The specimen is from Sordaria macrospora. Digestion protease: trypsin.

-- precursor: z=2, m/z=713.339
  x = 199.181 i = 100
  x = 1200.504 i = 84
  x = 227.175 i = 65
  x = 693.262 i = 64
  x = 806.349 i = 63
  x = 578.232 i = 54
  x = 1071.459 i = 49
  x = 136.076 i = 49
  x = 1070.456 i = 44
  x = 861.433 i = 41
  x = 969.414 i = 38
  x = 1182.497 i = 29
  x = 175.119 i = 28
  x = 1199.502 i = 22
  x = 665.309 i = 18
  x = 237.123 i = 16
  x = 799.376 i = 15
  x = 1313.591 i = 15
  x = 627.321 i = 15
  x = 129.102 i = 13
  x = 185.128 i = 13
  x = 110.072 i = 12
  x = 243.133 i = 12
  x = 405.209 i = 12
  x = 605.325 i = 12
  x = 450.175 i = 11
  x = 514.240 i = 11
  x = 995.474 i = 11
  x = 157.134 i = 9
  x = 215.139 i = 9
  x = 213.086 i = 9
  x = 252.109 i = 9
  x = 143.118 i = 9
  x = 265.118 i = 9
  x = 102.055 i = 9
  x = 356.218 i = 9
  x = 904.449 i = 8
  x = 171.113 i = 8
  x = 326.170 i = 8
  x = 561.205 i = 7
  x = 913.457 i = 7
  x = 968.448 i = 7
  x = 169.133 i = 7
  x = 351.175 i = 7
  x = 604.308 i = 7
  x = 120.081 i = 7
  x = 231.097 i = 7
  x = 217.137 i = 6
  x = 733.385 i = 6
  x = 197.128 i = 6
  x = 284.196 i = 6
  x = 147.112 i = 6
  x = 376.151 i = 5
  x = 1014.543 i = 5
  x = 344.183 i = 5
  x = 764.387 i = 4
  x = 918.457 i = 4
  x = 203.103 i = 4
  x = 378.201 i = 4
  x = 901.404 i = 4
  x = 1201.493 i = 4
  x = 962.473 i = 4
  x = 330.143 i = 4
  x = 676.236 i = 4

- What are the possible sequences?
  * ILETYLDQC[Carbamidomethyl]DR, probability 99%

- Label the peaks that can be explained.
  m/z 102.06: Imm-E
m/z 136.08: Imm-Y
m/z 175.12: y1+
m/z 199.18: a2+
m/z 203.10: internal ET-CO
m/z 213.09: internal ET-H2O
m/z 215.14: internal LE-CO
m/z 227.18: b2+
m/z 231.10: internal ET
m/z 237.12: internal TY-CO
m/z 243.13: internal LE
m/z 265.12: internal TY
m/z 326.17: internal LET-H2O
m/z 344.18: internal LET
m/z 356.22: b3+
m/z 378.20: internal TYL
m/z 450.18: y3+
m/z 561.21: y4-NH3+
m/z 578.23: y4+
m/z 676.24: y5-NH3+
m/z 693.26: y5+
m/z 806.35: y6+
m/z 969.41: y7+
m/z 1070.46: y8+
m/z 1071.46: y8+ isotope
m/z 1199.50: y9+

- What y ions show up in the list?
  y1, y3, y4, y5, y6, y7, y8 and y9.

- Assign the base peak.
  m/z 199.181 is labelled a2+, which refers to the first 2 residues (IL), charge 1+, minus CO.

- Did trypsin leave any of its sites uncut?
  None.

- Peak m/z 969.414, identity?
  The ion y7+ accounts for m/z 969.414: the last 7 residues (YLDQCDR), charge 1+.